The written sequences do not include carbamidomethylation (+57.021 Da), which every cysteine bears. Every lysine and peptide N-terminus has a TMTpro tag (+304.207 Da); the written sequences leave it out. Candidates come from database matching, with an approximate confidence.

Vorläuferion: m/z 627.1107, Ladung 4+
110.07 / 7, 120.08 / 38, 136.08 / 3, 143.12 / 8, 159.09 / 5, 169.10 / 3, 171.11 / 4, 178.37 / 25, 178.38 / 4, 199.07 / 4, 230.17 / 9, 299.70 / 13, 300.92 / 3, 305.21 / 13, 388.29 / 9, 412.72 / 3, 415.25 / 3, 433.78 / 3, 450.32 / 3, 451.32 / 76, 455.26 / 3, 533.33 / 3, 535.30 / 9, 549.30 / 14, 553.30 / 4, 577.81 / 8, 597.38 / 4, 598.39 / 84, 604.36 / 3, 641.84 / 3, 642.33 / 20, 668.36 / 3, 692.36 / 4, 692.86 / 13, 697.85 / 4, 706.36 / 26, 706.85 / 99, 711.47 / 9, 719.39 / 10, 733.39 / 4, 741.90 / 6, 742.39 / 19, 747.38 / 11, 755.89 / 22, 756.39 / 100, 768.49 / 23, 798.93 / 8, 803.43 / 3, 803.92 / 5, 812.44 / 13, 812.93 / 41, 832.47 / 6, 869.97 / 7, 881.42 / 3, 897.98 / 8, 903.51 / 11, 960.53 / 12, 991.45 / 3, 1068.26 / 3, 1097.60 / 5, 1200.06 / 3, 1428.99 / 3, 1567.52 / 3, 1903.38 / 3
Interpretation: VEADLAGHGQ[+0.9840]EVLIGLFK (confidence 0.95)
Modifications: deamidation on Q10; Molecular formula: C102[13C]14H187N23[15N]4O33; Calculated mass: 2504.4136 Da; Precursor mass error: +0.0 ppm; Intensity explained: 71%; Bond coverage: 16 of 17; Observed mass: 2504.414 Da
Fragment matches:
756.39 b12++
706.85 b11++
598.39 y2
451.32 y1
812.93 b13++
120.08 Imm-F
768.49 y4
642.33 b10++
549.30 b8++
305.21 cleaved tag
299.70 y2++
960.53 b7
903.51 b6
747.38 b12-H2O++
719.39 b4
711.47 y3
897.98 b15++
577.81 b9++
143.12 internal IG-CO
110.07 Imm-H
832.47 b5
803.92 b13-H2O++
171.11 internal IG
697.85 b11-H2O++
604.36 b3
533.33 b2

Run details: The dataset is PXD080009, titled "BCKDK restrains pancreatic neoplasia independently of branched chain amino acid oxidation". The sample was obtained from Mus musculus. The sample: material: pancreas tissue; extract: phosphopeptide enrichment (Fe-NTA). The peptides come from proteins digested with trypsin. Note that the data were acquired on Orbitrap Fusion Lumos with HCD fragmentation.